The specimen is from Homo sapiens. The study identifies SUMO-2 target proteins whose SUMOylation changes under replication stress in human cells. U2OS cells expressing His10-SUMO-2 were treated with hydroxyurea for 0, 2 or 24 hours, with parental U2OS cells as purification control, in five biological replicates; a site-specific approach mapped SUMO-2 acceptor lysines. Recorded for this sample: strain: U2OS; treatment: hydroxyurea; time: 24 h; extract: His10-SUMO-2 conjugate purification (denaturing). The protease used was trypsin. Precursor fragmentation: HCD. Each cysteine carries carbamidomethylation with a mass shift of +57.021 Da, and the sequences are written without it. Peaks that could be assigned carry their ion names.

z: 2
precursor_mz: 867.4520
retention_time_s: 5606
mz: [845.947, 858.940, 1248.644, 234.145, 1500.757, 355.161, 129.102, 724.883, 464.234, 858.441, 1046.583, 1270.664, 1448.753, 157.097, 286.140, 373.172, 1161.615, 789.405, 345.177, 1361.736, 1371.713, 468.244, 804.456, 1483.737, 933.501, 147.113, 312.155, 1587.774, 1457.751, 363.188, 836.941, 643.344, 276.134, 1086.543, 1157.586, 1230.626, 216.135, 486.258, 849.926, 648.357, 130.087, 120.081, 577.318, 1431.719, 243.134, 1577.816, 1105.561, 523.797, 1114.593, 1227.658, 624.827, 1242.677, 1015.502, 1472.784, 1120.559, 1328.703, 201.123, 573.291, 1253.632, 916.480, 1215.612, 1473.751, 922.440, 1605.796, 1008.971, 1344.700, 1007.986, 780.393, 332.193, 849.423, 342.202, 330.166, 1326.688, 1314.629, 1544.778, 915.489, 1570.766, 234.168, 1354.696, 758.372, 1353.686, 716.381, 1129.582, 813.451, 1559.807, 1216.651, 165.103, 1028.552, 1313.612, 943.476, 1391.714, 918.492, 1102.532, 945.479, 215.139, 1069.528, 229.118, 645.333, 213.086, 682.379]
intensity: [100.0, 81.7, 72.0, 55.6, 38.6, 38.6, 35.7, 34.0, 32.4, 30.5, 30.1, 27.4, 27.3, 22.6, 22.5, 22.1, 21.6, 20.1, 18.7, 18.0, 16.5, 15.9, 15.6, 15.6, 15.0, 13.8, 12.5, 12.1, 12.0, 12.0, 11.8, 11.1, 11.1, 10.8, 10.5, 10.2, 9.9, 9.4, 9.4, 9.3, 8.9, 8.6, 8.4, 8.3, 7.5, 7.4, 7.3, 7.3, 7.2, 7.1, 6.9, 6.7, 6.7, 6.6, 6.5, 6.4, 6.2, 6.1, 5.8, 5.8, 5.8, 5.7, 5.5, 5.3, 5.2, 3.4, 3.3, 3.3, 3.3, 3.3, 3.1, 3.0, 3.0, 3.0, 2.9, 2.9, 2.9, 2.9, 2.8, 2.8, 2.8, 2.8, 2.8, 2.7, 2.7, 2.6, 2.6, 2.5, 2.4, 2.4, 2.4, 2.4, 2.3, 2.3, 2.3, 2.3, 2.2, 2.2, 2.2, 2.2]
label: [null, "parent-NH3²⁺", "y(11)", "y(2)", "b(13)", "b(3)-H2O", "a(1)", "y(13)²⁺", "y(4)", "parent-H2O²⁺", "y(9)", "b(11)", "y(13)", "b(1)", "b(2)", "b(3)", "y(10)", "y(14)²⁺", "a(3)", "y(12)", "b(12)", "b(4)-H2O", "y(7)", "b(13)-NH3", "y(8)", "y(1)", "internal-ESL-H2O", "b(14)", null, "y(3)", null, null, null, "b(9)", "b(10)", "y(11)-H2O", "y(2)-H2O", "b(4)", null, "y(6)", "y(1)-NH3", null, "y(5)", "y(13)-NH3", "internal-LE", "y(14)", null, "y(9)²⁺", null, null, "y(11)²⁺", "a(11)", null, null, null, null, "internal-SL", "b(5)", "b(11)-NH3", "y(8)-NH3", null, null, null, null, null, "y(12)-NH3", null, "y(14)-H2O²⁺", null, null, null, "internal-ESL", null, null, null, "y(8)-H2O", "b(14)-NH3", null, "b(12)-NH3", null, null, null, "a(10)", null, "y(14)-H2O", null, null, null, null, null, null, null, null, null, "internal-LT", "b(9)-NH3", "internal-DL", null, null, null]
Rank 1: [Carbamyl]-LESLSDLERALTESK (confidence 99%)
Modified residues: carbamylation on the N-terminus; Elemental formula: C72H124N20O29; Monoisotopic mass: 1732.8843 Da; Mass error: +3.0 ppm; Intensity explained: 76%; Organism: Homo sapiens; Measured neutral mass: 1732.889 Da; Stretches of unproven order: none